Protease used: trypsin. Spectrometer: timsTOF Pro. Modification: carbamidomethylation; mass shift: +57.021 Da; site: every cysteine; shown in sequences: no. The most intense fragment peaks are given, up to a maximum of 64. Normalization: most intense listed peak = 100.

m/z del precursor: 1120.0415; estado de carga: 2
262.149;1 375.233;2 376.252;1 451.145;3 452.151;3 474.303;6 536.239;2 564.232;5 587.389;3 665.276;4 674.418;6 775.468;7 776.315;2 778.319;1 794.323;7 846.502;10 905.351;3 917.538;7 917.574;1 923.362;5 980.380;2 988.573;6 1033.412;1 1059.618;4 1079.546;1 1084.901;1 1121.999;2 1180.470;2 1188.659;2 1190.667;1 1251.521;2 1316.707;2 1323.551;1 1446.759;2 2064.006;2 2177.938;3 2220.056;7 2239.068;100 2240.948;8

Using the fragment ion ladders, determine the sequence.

Converting the precursor at m/z 1120.0415 (2+) to neutral mass gives 2238.068 Da.

y ladder as read from the C-terminus, with water plus a proton (19.018) as the base:
y2 262.149: +243.131 = a mass that would fit D + K, or R + S
y3 375.233: +113.084 = L/I
y4 474.303: +99.070 = V
y5 587.389: +113.086 = L/I
y6 674.418: +87.029 = S
y7 775.468: +101.050 = T
y8 846.502: +71.034 = A
y9 917.538: +71.036 = A
y10 988.573: +71.035 = A
y11 1059.618: +71.045 = A
y12 1188.659: +129.041 = E
y ion 1316.707: +128.048 = a mass that would fit Q, or A + G
MH+ - last y ion: 922.37 = a gap, left open

The b series goes from the N-terminus, and its starting value is a proton (1.007):
b ion 451.145: +450.138 = a gap, left open
b ion 564.232: +113.087 = L/I
b ion 665.276: +101.044 = T
b ion 794.323: +129.047 = E
b ion 923.362: +129.039 = E
b ion 980.380: +57.018 = G
b ion 1180.470: +200.090 = a mass that would fit A + E
b ion 1251.521: +71.051 = A

Given the precursor mass, the b ion at 980.380 and the y ion at 1188.659 break bonds that are 71.04 apart: A

From these steps alone: (450.138 Da)LTEEGAEAAAATSLVL(243.131 Da). Each L may be isoleucine.

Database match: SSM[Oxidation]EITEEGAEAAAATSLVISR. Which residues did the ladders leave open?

SSM[Oxidation]E weighs 450.142, for the gap of 450.138.
SR weighs 243.133, for the gap of 243.131.
Calculated mass 2238.069 Da; observed 2238.068 Da.

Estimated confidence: high
Fragment annotation: y(2) at 262.149 | y(3) at 375.233 | y(4) at 474.303 | y(5) at 587.389 | y(6) at 674.418 | y(7) at 775.468 | y(8) at 846.502 | y(9) at 917.538 | y(10) at 988.573 | y(11) at 1059.618 | y(12) at 1188.659 | y(14) at 1316.707 | b(4) at 451.145 | b(5) at 564.232 | b(6) at 665.276 | b(7) at 794.323 | b(8) at 923.362 | b(9) at 980.380 | b(11) at 1180.470 | b(12) at 1251.521 | b(7)-H2O at 776.315 | b(8)-H2O at 905.351 | b(10)-H2O at 1033.412 | a(5) at 536.239 | parent at 2239.068